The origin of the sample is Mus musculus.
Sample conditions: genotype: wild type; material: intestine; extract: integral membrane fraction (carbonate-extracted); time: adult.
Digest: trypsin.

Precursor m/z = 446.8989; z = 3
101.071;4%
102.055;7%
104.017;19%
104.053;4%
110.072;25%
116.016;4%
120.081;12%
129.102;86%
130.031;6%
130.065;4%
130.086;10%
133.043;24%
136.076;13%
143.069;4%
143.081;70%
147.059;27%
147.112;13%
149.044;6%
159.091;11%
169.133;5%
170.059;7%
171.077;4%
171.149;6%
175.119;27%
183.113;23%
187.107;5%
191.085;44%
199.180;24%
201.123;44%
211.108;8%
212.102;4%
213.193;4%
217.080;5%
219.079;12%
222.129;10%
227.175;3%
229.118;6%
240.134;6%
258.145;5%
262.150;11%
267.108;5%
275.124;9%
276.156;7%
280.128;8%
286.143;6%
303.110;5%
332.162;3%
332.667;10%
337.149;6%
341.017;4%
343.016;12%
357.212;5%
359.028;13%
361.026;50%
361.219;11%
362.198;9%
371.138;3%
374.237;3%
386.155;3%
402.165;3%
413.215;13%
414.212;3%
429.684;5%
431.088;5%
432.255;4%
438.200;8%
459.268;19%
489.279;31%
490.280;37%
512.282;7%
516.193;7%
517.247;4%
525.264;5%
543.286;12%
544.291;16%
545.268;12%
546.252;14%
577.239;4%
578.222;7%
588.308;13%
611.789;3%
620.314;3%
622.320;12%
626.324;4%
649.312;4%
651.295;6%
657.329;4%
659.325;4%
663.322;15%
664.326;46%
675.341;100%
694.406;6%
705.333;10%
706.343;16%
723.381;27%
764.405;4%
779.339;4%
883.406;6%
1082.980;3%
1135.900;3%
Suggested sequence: VKEVC(+57.02)PNVHEK
Estimated probability: 0.90
Elemental formula: C57H95N17O18S
Bond coverage: 9 of 10
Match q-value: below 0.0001
Protein match: Fatty acyl-CoA reductase 2 (Far2, Q7TNT2)
Measured neutral mass: 1337.675 Da
Residues whose order the peaks leave open: K2-E3
Peak annotations:
102.055,E immonium
110.072,H immonium
129.102,y1-H2O
130.086,y1-NH3
133.043,C(cam) immonium
147.112,y1
258.145,y2-H2O
276.156,y2
357.212,b3
362.198,y6^2
413.215,y3
414.212,b7^2
512.282,y4
611.789,y10-NH3^2
620.314,y10^2
626.324,y5
706.343,y6-NH3
723.381,y6
883.406,y7